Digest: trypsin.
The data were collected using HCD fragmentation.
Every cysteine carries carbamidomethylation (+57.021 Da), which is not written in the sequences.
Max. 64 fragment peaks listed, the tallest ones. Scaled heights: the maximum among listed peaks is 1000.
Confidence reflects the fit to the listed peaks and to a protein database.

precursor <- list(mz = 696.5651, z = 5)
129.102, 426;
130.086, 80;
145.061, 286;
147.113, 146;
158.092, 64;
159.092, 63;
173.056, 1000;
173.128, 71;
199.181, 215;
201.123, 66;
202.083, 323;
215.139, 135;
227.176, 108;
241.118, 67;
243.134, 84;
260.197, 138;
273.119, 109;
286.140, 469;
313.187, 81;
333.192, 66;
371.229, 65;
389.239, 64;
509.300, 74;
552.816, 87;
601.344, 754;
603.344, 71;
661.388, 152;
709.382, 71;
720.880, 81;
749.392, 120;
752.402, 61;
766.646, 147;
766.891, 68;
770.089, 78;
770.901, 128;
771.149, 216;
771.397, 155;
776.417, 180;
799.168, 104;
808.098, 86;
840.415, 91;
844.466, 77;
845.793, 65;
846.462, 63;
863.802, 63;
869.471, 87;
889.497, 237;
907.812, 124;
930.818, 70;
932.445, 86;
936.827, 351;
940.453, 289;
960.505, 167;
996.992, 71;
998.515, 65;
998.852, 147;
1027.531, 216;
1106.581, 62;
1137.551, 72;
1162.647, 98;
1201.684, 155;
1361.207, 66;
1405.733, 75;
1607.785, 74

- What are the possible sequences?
  [+43.0058]-ELISNASDALDKIRYESLTDPSKLDSGKELK
Match probability: 0.99

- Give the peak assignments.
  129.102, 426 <y1-H2O>;
130.086, 80 <y1-NH3>;
145.061, 286 <a1>;
147.113, 146 <y1>;
158.092, 64 <none>;
159.092, 63 <none>;
173.056, 1000 <b1>;
173.128, 71 <int IS-CO>;
199.181, 215 <int LI-CO>;
201.123, 66 <int IS>;
202.083, 323 <int SN>;
215.139, 135 <int LT>;
227.176, 108 <int LI>;
241.118, 67 <none>;
243.134, 84 <int EL>;
260.197, 138 <y2>;
273.119, 109 <int SNA>;
286.140, 469 <b2>;
313.187, 81 <int PSK>;
333.192, 66 <none>;
371.229, 65 <a3>;
389.239, 64 <y3>;
509.300, 74 <y9++>;
552.816, 87 <y10++>;
601.344, 754 <y11++>;
603.344, 71 <none>;
661.388, 152 <y6>;
709.382, 71 <y13++>;
720.880, 81 <none>;
749.392, 120 <none>;
752.402, 61 <none>;
766.646, 147 <none>;
766.891, 68 <none>;
770.089, 78 <none>;
770.901, 128 <none>;
771.149, 216 <none>;
771.397, 155 <none>;
776.417, 180 <y7>;
799.168, 104 <none>;
808.098, 86 <y21+++>;
840.415, 91 <none>;
844.466, 77 <none>;
845.793, 65 <y22+++>;
846.462, 63 <none>;
863.802, 63 <none>;
869.471, 87 <y23+++>;
889.497, 237 <y8>;
907.812, 124 <y24+++>;
930.818, 70 <none>;
932.445, 86 <none>;
936.827, 351 <y25+++>;
940.453, 289 <none>;
960.505, 167 <y26+++>;
996.992, 71 <none>;
998.515, 65 <y27+++>;
998.852, 147 <y27+++ isotope>;
1027.531, 216 <y28+++>;
1106.581, 62 <none>;
1137.551, 72 <none>;
1162.647, 98 <none>;
1201.684, 155 <y11>;
1361.207, 66 <none>;
1405.733, 75 <none>;
1607.785, 74 <none>

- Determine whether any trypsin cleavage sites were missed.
  The chain stayed uncut after K12, R14, K23 and K28, which makes 4.

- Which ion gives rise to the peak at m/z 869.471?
  The m/z 869.471 peak is y23+++, meaning the last 23 residues (ALDKIRYESLTDPSKLDSGKELK), charge 3+.

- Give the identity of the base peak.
  What appears at m/z 173.056 is b1, namely the first residue (E), charge 1+.